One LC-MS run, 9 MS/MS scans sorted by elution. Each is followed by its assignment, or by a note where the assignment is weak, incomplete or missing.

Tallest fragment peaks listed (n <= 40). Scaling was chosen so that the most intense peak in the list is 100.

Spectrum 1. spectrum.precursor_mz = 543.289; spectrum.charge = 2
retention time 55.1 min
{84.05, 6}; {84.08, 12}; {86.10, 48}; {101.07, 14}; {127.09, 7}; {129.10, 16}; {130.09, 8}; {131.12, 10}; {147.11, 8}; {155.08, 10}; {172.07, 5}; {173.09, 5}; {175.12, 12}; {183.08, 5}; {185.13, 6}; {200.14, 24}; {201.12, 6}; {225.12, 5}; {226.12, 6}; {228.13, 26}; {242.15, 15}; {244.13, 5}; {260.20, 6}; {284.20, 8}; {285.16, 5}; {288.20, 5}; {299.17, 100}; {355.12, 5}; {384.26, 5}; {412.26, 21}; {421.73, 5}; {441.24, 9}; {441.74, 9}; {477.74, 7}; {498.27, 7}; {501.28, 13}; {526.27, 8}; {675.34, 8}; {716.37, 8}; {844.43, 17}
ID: LQQANLQN(deam)R
Chance of being right: 0.40
Not ruled out: LQQAN(deam)LQNR, 0.40; LQQANLQ(deam)NR, 0.20
These differ only in where the modification sits.
Explained peaks for the leading candidate:
{84.05, 6} immonium Q-NH3; {84.08, 12} ?; {86.10, 48} immonium L/I; {101.07, 14} immonium Q; {127.09, 7} ?; {129.10, 16} ?; {130.09, 8} ?; {131.12, 10} ?; {147.11, 8} ?; {155.08, 10} ?; {172.07, 5} ?; {173.09, 5} ?; {175.12, 12} y1; {183.08, 5} ?; {185.13, 6} ?; {200.14, 24} ?; {201.12, 6} ?; {225.12, 5} b2-NH3; {226.12, 6} ?; {228.13, 26} ?; {242.15, 15} b2; {244.13, 5} ?; {260.20, 6} ?; {284.20, 8} ?; {285.16, 5} ?; {288.20, 5} ?; {299.17, 100} int(ANL); {355.12, 5} ?; {384.26, 5} ?; {412.26, 21} ?; {421.73, 5} ?; {441.24, 9} b4; {441.74, 9} ?; {477.74, 7} ?; {498.27, 7} ?; {501.28, 13} ?; {526.27, 8} ?; {675.34, 8} ?; {716.37, 8} y6; {844.43, 17} y7

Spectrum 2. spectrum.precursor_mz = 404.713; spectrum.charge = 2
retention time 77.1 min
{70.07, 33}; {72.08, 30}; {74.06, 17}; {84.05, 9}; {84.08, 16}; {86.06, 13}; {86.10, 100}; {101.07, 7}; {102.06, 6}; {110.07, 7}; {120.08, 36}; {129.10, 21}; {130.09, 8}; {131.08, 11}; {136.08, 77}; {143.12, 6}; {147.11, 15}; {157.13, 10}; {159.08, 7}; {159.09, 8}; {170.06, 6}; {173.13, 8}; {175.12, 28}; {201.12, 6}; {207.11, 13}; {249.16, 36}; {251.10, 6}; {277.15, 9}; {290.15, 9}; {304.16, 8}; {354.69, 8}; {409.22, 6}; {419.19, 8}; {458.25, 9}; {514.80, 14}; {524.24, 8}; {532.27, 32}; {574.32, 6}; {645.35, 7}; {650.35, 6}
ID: unassigned

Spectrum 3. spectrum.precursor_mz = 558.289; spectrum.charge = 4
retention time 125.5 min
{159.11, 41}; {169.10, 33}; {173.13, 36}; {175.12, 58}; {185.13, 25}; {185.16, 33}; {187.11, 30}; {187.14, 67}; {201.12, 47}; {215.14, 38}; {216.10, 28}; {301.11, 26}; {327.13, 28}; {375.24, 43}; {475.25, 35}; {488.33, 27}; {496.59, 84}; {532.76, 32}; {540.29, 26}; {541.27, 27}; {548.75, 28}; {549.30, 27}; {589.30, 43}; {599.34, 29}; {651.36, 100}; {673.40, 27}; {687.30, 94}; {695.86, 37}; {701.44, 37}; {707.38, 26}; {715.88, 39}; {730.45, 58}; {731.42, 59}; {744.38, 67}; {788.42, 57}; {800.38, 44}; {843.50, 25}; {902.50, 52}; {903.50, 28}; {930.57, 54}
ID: SDRDVNLESQLK(cam)DGQITVR
Chance of being right: 0.35
Not ruled out: none close
Explained peaks:
{159.11, 41} ?; {169.10, 33} ?; {173.13, 36} ?; {175.12, 58} y1; {185.13, 25} ?; {185.16, 33} ?; {187.11, 30} ?; {187.14, 67} ?; {201.12, 47} ?; {215.14, 38} ?; {216.10, 28} ?; {301.11, 26} int(DGQ); {327.13, 28} ?; {375.24, 43} y3; {475.25, 35} ?; {488.33, 27} y4; {496.59, 84} ?; {532.76, 32} ?; {540.29, 26} ?; {541.27, 27} ?; {548.75, 28} ?; {549.30, 27} ?; {589.30, 43} ?; {599.34, 29} y10-NH3(2+); {651.36, 100} y11(2+); {673.40, 27} y6; {687.30, 94} b6; {695.86, 37} ?; {701.44, 37} ?; {707.38, 26} ?; {715.88, 39} y12(2+); {730.45, 58} ?; {731.42, 59} ?; {744.38, 67} ?; {788.42, 57} y7; {800.38, 44} b7; {843.50, 25} ?; {902.50, 52} ?; {903.50, 28} ?; {930.57, 54} ?

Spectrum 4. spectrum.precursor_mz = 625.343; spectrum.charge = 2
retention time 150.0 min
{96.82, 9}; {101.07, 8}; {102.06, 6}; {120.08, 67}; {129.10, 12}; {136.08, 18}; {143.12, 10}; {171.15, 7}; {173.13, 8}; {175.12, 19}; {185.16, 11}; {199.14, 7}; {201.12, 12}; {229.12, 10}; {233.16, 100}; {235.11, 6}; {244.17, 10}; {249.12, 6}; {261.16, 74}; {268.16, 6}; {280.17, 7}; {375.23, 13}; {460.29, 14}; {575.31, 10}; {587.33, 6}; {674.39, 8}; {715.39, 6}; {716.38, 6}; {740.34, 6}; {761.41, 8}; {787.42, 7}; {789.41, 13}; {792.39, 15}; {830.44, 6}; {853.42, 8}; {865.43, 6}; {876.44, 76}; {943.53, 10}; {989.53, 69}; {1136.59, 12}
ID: IFISS(fo)VDSVVR
Chance of being right: 0.75
Not ruled out: IFIS(fo)SVDSVVR, 0.15
These differ only in where the modification sits.
Explained peaks for the leading candidate:
{96.82, 9} ?; {101.07, 8} ?; {102.06, 6} ?; {120.08, 67} immonium F; {129.10, 12} ?; {136.08, 18} ?; {143.12, 10} ?; {171.15, 7} int(VV-CO); {173.13, 8} int(IS-CO); {175.12, 19} y1; {185.16, 11} ?; {199.14, 7} int(VV); {201.12, 12} int(IS); {229.12, 10} ?; {233.16, 100} a2; {235.11, 6} ?; {244.17, 10} ?; {249.12, 6} ?; {261.16, 74} b2; {268.16, 6} ?; {280.17, 7} ?; {375.23, 13} ?; {460.29, 14} y4; {575.31, 10} y5; {587.33, 6} ?; {674.39, 8} y6; {715.39, 6} ?; {716.38, 6} ?; {740.34, 6} ?; {761.41, 8} ?; {787.42, 7} ?; {789.41, 13} y7; {792.39, 15} ?; {830.44, 6} ?; {853.42, 8} ?; {865.43, 6} ?; {876.44, 76} y8; {943.53, 10} ?; {989.53, 69} y9; {1136.59, 12} y10

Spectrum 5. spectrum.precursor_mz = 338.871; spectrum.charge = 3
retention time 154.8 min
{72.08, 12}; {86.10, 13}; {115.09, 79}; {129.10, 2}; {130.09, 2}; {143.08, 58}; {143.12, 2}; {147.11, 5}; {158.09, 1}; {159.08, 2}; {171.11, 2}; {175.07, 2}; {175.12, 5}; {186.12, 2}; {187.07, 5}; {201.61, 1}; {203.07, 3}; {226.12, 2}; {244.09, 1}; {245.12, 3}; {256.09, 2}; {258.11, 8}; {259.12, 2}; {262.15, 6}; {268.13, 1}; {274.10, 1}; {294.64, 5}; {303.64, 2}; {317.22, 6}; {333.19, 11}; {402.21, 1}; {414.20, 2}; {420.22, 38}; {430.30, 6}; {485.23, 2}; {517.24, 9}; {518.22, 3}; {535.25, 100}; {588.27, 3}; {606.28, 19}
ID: AGDLGAVLGLK with an M+1 precursor
Chance of being right: 0.90
Not ruled out: none close
Explained peaks:
{72.08, 12} immonium V; {86.10, 13} immonium L/I; {115.09, 79} ?; {129.10, 2} y1-H2O; {130.09, 2} y1-NH3; {143.08, 58} ?; {143.12, 2} ?; {147.11, 5} y1; {158.09, 1} ?; {159.08, 2} ?; {171.11, 2} ?; {175.07, 2} ?; {175.12, 5} ?; {186.12, 2} ?; {187.07, 5} ?; {201.61, 1} ?; {203.07, 3} ?; {226.12, 2} ?; {244.09, 1} b3; {245.12, 3} ?; {256.09, 2} ?; {258.11, 8} ?; {259.12, 2} ?; {262.15, 6} ?; {268.13, 1} ?; {274.10, 1} ?; {294.64, 5} ?; {303.64, 2} ?; {317.22, 6} y3; {333.19, 11} ?; {402.21, 1} ?; {414.20, 2} b5; {420.22, 38} ?; {430.30, 6} y4; {485.23, 2} b6; {517.24, 9} ?; {518.22, 3} ?; {535.25, 100} ?; {588.27, 3} ?; {606.28, 19} ?

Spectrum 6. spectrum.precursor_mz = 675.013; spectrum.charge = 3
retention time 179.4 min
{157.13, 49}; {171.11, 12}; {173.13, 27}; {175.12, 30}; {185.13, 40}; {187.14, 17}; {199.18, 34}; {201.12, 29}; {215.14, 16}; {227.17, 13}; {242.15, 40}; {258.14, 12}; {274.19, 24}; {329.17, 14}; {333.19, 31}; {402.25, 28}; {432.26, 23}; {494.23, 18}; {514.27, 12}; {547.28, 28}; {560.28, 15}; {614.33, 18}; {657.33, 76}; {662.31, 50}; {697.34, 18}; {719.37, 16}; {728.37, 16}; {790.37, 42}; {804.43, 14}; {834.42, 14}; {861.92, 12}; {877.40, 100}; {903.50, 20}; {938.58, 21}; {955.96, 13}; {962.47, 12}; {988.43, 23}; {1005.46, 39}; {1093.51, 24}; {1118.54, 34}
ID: LIQAGFEAVTAETHFMTR with an M+1 precursor
Chance of being right: 0.40
Not ruled out: none close
Explained peaks:
{157.13, 49} ?; {171.11, 12} ?; {173.13, 27} ?; {175.12, 30} y1; {185.13, 40} ?; {187.14, 17} ?; {199.18, 34} a2; {201.12, 29} ?; {215.14, 16} ?; {227.17, 13} b2; {242.15, 40} ?; {258.14, 12} ?; {274.19, 24} ?; {329.17, 14} ?; {333.19, 31} ?; {402.25, 28} ?; {432.26, 23} ?; {494.23, 18} ?; {514.27, 12} ?; {547.28, 28} ?; {560.28, 15} ?; {614.33, 18} ?; {657.33, 76} ?; {662.31, 50} ?; {697.34, 18} ?; {719.37, 16} ?; {728.37, 16} ?; {790.37, 42} y14-NH3(2+); {804.43, 14} ?; {834.42, 14} ?; {861.92, 12} ?; {877.40, 100} ?; {903.50, 20} ?; {938.58, 21} ?; {955.96, 13} ?; {962.47, 12} ?; {988.43, 23} ?; {1005.46, 39} ?; {1093.51, 24} y9; {1118.54, 34} ?

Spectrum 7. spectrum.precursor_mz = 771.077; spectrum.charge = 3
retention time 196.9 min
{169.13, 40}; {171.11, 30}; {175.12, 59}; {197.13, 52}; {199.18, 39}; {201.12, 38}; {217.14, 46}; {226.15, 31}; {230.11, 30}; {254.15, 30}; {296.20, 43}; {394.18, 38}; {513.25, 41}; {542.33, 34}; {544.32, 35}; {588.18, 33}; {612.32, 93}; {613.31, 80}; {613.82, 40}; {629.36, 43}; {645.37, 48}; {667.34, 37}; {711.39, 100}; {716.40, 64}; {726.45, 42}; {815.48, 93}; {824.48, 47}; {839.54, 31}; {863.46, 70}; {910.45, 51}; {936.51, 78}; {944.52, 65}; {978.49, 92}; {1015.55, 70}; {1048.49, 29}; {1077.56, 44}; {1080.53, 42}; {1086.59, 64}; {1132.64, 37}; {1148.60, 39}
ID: (cam)-PVC(cam)VVVLSDQAAAEGLTQQLR
Chance of being right: 0.65
Not ruled out: none close
Explained peaks:
{169.13, 40} ?; {171.11, 30} ?; {175.12, 59} y1; {197.13, 52} ?; {199.18, 39} ?; {201.12, 38} ?; {217.14, 46} ?; {226.15, 31} a2; {230.11, 30} ?; {254.15, 30} b2; {296.20, 43} ?; {394.18, 38} ?; {513.25, 41} b4; {542.33, 34} ?; {544.32, 35} y4; {588.18, 33} ?; {612.32, 93} b5; {613.31, 80} ?; {613.82, 40} ?; {629.36, 43} ?; {645.37, 48} y5; {667.34, 37} ?; {711.39, 100} b6; {716.40, 64} ?; {726.45, 42} ?; {815.48, 93} y7; {824.48, 47} ?; {839.54, 31} ?; {863.46, 70} ?; {910.45, 51} ?; {936.51, 78} ?; {944.52, 65} y8; {978.49, 92} ?; {1015.55, 70} y9; {1048.49, 29} ?; {1077.56, 44} ?; {1080.53, 42} ?; {1086.59, 64} y10; {1132.64, 37} ?; {1148.60, 39} ?

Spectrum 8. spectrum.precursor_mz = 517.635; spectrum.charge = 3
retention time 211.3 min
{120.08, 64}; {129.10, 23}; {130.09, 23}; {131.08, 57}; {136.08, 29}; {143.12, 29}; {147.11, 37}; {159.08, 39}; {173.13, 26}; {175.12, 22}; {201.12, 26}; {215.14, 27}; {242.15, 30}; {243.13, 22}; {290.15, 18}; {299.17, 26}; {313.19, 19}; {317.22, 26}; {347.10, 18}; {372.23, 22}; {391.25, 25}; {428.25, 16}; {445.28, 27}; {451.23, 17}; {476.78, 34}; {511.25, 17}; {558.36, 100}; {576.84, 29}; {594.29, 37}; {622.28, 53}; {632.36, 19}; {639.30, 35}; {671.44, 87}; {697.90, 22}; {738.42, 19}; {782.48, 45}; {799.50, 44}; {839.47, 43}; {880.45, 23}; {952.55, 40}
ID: (cam)-GPGLEAGLQILQAVK
Chance of being right: 0.40
Not ruled out: GPGLE(cam)AGLQILQAVK, 0.15
These differ only in where the modification sits.
Explained peaks for the leading candidate:
{120.08, 64} ?; {129.10, 23} y1-H2O; {130.09, 23} y1-NH3; {131.08, 57} ?; {136.08, 29} ?; {143.12, 29} ?; {147.11, 37} y1; {159.08, 39} ?; {173.13, 26} ?; {175.12, 22} ?; {201.12, 26} ?; {215.14, 27} ?; {242.15, 30} int(AGL); {243.13, 22} ?; {290.15, 18} ?; {299.17, 26} int(GLQ); {313.19, 19} int(LQA); {317.22, 26} y3; {347.10, 18} ?; {372.23, 22} ?; {391.25, 25} ?; {428.25, 16} y4-NH3; {445.28, 27} y4; {451.23, 17} ?; {476.78, 34} ?; {511.25, 17} b5; {558.36, 100} y5; {576.84, 29} y11-NH3(2+); {594.29, 37} ?; {622.28, 53} ?; {632.36, 19} ?; {639.30, 35} ?; {671.44, 87} y6; {697.90, 22} ?; {738.42, 19} ?; {782.48, 45} y7-NH3; {799.50, 44} y7; {839.47, 43} ?; {880.45, 23} b9; {952.55, 40} ?

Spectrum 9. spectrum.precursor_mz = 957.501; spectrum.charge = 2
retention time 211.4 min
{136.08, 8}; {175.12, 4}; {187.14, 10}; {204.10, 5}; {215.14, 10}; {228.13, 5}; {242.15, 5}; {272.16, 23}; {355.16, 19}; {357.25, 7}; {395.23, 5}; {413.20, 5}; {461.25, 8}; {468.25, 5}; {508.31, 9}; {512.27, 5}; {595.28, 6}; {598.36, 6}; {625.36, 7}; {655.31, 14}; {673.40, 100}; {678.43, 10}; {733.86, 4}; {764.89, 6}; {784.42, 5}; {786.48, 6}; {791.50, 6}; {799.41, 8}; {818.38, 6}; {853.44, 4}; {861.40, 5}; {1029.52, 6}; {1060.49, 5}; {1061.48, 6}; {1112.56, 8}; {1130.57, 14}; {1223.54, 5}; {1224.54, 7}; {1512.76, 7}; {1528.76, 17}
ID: IPSDIVFEQTPEQLLNA
Chance of being right: 0.90
Not ruled out: none close
Explained peaks:
{136.08, 8} ?; {175.12, 4} ?; {187.14, 10} ?; {204.10, 5} y2; {215.14, 10} ?; {228.13, 5} ?; {242.15, 5} ?; {272.16, 23} ?; {355.16, 19} ?; {357.25, 7} ?; {395.23, 5} ?; {413.20, 5} b4; {461.25, 8} ?; {468.25, 5} ?; {508.31, 9} ?; {512.27, 5} ?; {595.28, 6} ?; {598.36, 6} ?; {625.36, 7} b6; {655.31, 14} ?; {673.40, 100} ?; {678.43, 10} ?; {733.86, 4} ?; {764.89, 6} ?; {784.42, 5} y7; {786.48, 6} ?; {791.50, 6} ?; {799.41, 8} ?; {818.38, 6} ?; {853.44, 4} ?; {861.40, 5} ?; {1029.52, 6} b9; {1060.49, 5} ?; {1061.48, 6} ?; {1112.56, 8} b10-H2O; {1130.57, 14} b10; {1223.54, 5} ?; {1224.54, 7} ?; {1512.76, 7} ?; {1528.76, 17} ?

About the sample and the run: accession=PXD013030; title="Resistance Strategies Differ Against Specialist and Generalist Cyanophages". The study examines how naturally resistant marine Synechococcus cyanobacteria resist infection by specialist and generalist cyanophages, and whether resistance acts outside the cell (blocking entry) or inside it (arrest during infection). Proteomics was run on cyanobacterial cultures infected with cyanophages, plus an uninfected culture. Experimental condition: organism: Synechococcus; treatment: cyanophage infection. The peptides come from proteins digested with trypsin. Fragment spectra were generated by HCD and measured on Q Exactive.